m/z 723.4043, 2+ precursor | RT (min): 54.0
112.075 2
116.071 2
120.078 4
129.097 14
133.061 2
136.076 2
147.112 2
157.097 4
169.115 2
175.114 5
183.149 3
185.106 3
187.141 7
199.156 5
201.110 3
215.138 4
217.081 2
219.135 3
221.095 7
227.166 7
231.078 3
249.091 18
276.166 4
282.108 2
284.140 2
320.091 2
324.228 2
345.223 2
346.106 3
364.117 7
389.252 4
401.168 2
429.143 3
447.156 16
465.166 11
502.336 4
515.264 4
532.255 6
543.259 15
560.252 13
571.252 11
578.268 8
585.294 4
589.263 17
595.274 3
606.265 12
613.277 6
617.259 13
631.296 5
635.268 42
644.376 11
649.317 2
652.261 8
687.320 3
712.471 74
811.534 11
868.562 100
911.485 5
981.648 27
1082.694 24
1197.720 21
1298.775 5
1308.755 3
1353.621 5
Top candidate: M(ox)TDTIGVPILLTR
Certainty: 99%
Lower-ranked matches: none close
Formula: C63H112N16O20S; Monoisotopic mass: 1444.7960 Da; Precursor mass error: -1.3 ppm; Cleavages seen: 10 of 12
Marked peaks: 157.097 [int GV], 215.138 [int TI], 217.081 [int TD], 221.095 [a2], 231.078 [b2-H2O], 249.091 [b2], 276.166 [y2], 324.228 [int PIL], 346.106 [b3-H2O], 364.117 [b3], 389.252 [y3], 401.168 [b4-CH4SO], 447.156 [b4-H2O], 465.166 [b4], 502.336 [y4], 617.259 [b6-H2O], 635.268 [b6], 712.471 [y6], 811.534 [y7], 868.562 [y8], 981.648 [y9], 1082.694 [y10], 1197.720 [y11], 1298.775 [y12]

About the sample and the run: Digestion was done with trypsin.